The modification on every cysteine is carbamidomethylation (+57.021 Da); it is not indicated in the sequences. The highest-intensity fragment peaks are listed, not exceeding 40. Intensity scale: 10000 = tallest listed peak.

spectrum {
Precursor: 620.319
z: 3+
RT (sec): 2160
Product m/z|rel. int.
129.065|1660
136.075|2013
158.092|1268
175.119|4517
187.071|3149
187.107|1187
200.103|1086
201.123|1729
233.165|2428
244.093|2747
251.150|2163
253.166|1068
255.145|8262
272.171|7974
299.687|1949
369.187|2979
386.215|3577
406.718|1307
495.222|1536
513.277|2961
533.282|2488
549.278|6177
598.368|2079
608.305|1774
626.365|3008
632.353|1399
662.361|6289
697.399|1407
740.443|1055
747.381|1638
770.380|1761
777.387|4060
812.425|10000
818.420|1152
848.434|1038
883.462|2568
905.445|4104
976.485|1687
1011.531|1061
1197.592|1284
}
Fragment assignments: y1 +R (175.119), y2 +P (272.171), y3 +N (386.215), y4 +Y (549.278), y5 +L (662.361), y6 +D (777.387), y7 +A (848.434), y8 +G (905.445), y9 +A (976.485), b4 (513.277), b5 +I (626.365), b6 +A (697.399), b7 +D (812.425), b7^2 (406.718), b8 +A (883.462), b10 +AG (1011.531), b12 +AD (1197.592), y1-NH3 (158.092), y2-NH3 (255.145), y3-NH3 (369.187), b2-NH3 (253.166), a5 (598.368), int. AG (129.065), int. AD (187.071), int. AAG (200.103), int. EN (244.093), immonium Y (136.075)
Proposed peptides: {"IRENIADAAGADLYNPR": "near certain, 99%"}
Modified residues: none
Elemental formula: C79H127N25O27
Share of listed intensity explained: 80%
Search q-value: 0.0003
Residues whose order the peaks leave open: I1-N4
Probably co-isolated: LHEDLAGSSQADVFNPR (3+, m/z 619.30): b2 (251.150), b4 (495.222), y4 (533.282), b5 (608.305), y5 (632.353), y6 (747.381), y7 (818.420)

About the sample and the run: Digestion of the proteins employed trypsin. How were the ions fragmented? By HCD.